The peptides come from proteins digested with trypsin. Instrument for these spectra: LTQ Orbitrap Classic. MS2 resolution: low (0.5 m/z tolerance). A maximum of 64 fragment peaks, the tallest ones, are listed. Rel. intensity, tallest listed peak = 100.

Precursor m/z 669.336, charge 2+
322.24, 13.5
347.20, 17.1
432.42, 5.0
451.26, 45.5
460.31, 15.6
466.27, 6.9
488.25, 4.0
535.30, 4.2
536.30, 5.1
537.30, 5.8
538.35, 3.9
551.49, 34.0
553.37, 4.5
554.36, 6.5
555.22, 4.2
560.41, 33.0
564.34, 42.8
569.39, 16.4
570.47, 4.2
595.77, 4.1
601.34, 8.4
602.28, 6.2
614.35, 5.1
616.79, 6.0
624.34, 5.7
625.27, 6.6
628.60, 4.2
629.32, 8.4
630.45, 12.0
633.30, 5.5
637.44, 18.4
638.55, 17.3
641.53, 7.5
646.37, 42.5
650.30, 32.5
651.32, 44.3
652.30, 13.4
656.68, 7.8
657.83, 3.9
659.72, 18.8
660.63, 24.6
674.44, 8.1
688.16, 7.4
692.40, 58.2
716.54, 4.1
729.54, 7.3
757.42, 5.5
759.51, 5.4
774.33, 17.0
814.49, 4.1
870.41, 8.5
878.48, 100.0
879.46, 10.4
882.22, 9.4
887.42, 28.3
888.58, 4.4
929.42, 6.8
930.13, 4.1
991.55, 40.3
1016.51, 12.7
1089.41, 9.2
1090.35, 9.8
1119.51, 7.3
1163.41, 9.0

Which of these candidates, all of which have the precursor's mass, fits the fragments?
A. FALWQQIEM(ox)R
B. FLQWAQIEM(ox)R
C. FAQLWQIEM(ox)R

Select C (FAQLWQIEM(ox)R). Totals of matched b and y ions: 12 for A, 10 for B and 16 for C.

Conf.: 0.99
Marked peaks:
| m/z | ion |
|---|---|
| 878.48 | y6 |
| 692.40 | y5 |
| 451.26 | y3 |
| 564.34 | y4 |
| 646.37 | b5 |
| 991.55 | y7 |
| 551.49 | y8-H2O²⁺ |
| 560.41 | y8²⁺ |
| 887.42 | b7 |
| 660.63 | precursor-H2O²⁺ |
| 347.20 | b3 |
| 774.33 | b6 |
| 460.31 | b4 |
| 322.24 | y2 |
| 1016.51 | b8 |
| 879.46 | y6 isotope |
| 870.41 | b7-NH3 |
| 629.32 | b5-NH3 |
| 674.44 | y5-H2O |
| 757.42 | b6-NH3 |
| 432.42 | a4 |
| 888.58 | b7 isotope |